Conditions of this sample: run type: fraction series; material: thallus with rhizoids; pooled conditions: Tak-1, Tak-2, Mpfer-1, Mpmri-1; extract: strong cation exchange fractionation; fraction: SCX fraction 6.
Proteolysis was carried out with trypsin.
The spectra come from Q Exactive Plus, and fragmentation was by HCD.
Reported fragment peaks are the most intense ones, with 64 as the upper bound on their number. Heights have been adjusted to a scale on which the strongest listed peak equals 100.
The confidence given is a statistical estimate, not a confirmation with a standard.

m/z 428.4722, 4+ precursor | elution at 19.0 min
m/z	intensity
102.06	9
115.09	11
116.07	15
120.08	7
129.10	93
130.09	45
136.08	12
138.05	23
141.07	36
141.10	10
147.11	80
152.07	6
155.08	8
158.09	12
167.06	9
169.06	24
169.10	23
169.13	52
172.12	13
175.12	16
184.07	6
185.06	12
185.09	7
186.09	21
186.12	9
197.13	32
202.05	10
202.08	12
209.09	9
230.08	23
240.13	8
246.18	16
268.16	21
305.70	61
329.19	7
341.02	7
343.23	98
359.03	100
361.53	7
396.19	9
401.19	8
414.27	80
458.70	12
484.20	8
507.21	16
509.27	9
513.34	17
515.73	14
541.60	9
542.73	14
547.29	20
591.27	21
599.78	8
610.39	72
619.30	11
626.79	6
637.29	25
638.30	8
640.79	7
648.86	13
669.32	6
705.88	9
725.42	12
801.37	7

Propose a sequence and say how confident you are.
ANDNGKEEKDPVAPVK
Probability correct: 99%
Competing matches: none close

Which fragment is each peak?
immonium E	102.06
y1-H2O	129.10
y1-NH3	130.09
internal-AP-CO	141.10
y1	147.11
a2	158.09
b2-NH3	169.06
internal-AP	169.10
internal-PV-CO	169.13
y3++	172.12
b2	186.09
internal-GK	186.12
internal-PV	197.13
internal-ND-CO	202.08
internal-ND	230.08
y2	246.18
internal-PVA	268.16
y6++	305.70
y3	343.23
y4	414.27
y14+++	509.27
y5	513.34
b10-NH3++	542.73
y6	610.39
b12-NH3++	640.79
y12++	648.86
y13++	705.88
y7	725.42

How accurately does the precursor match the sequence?
Expected m/z 428.4719; deviation +0.7 ppm.

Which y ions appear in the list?
y1, y2, y3, y4, y5, y6, y7, y12, y13 and y14.

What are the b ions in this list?
b2.

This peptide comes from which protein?
Uncharacterized protein (AXG93_339s1010, A0A176WAW9), residues 161 to 176.